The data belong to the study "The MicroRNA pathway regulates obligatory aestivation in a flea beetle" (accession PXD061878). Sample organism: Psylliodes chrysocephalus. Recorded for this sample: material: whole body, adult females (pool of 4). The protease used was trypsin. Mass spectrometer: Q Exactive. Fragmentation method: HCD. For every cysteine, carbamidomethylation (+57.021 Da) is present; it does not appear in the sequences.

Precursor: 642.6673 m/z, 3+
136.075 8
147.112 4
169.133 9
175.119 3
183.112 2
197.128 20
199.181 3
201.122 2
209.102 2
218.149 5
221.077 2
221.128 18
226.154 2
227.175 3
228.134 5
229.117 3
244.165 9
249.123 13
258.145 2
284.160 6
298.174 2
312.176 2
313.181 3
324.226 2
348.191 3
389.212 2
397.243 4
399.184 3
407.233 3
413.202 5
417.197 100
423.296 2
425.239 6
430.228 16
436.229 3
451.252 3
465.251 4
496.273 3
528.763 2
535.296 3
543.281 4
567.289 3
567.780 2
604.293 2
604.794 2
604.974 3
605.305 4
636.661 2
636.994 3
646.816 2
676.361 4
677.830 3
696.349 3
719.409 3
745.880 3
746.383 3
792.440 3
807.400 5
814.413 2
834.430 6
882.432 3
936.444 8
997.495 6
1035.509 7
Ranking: {"LNAHVVASHYDFLNTPK": "firm"}
Formula: C88H132N24O25; Calculated monoisotopic mass: 1924.9795 Da; Precursor error: +0.3 ppm; Share of listed intensity explained: 30%; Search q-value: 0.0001; Taxon: Psylliodes chrysocephalus; Measured neutral mass: 1924.980 Da
Interpreted peaks: 221.128 y4-H2O(2+), 244.165 y2, 136.075 imm. Y, 997.495 y8, 834.430 y7, 228.134 b2, 147.112 y1, 465.251 b9(2+), 605.305 y16(3+) isotope, 543.281 y14(3+), 746.383 y13(2+) isotope, 677.830 b12(2+), 745.880 y13(2+), 719.409 y6, 696.349 y12(2+), 604.974 y16(3+), 535.296 b5, 436.229 b4, 636.994 parent-NH3(3+), 792.440 b8, 258.145 internal VAS, 567.780 y9(2+), 604.794 b11(2+) isotope, 636.661 parent-H2O(3+), 814.413 y14(2+), 226.154 y2-H2O, 604.293 b11(2+), 646.816 y11(2+)